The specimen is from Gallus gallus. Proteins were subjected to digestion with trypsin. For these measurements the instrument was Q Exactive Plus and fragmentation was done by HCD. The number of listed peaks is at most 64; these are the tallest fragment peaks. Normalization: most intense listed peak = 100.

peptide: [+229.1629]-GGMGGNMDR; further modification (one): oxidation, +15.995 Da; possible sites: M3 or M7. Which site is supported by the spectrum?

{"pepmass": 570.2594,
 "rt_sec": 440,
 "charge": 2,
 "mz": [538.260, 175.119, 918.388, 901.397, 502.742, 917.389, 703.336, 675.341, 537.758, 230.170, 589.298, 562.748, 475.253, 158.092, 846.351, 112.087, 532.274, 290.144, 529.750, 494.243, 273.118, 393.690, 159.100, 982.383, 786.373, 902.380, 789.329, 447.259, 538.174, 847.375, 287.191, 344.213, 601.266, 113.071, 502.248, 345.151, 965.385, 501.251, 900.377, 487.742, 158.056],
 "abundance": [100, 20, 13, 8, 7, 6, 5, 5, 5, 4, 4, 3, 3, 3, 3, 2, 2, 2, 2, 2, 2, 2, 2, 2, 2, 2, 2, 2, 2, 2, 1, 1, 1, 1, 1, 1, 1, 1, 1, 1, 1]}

The site that agrees with b3 at 475.253, b5 at 589.298 and b6 at 703.336 is M7 and not M3. The site is M7: [+229.1629]-GGMGGNM[+15.9949]DR.

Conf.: 99%
Fragment annotation: 175.119 y1, 290.144 y2, 287.191 b1, 344.213 b2, 475.253 b3, 532.274 b4, 589.298 b5, 703.336 b6, 965.385 b8, 158.092 y1-NH3, 273.118 y2-NH3, 601.266 y6-CH4SO, 789.329 y8-CH4SO, 786.373 b7-CH4SO, 901.397 b8-CH4SO, 447.259 a3, 675.341 a6, 538.260 parent-CH4SO++, 112.087 imm R-NH3, 230.170 whole tag